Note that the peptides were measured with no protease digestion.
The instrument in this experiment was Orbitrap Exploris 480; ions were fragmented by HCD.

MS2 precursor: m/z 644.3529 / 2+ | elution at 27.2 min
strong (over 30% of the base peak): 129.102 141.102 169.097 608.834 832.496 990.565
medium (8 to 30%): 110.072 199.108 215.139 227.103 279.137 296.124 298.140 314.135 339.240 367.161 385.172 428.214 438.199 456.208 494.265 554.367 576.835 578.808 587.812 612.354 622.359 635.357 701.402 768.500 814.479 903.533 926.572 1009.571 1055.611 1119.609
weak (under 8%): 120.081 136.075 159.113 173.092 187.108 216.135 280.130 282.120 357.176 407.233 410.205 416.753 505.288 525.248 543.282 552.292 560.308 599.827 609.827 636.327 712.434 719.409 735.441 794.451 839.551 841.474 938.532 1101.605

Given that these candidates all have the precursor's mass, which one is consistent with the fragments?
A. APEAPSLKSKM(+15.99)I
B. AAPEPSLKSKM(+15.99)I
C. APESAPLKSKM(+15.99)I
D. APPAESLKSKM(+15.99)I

Answer C: APESAPLKSKM(+15.99)I.

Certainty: very strong
Annotation:
y2 279.137
y3 407.233
y4 494.265
y5 622.359
y6 735.441
y7 832.496
y7 2+ 416.753
y8 903.533
y9 990.565
y10 1119.609
y10 2+ 560.308
y11 2+ 608.834
b2 169.097
b3 298.140
b4 385.172
b5 456.208
b10 1009.571
b10 2+ 505.288
b11 2+ 578.808
y2-CH4SO 215.139
y7-CH4SO 768.500
y7-H2O 814.479
y9-CH4SO 926.572
y10-CH4SO 1055.611
y10-H2O 1101.605
y11-CH4SO 2+ 576.835
y11-H2O 2+ 599.827
b3-H2O 280.130
b4-H2O 367.161
b5-H2O 438.199
a2 141.102
a4 357.176
a5 428.214
p-CH4SO 2+ 612.354
internal PE-CO 199.108
internal KS 216.135
internal PE 227.103
internal PES-H2O 296.124
internal PES 314.135
internal PLK 339.240
internal PLKSK 554.367
internal PLKSKM(+15.99) 701.402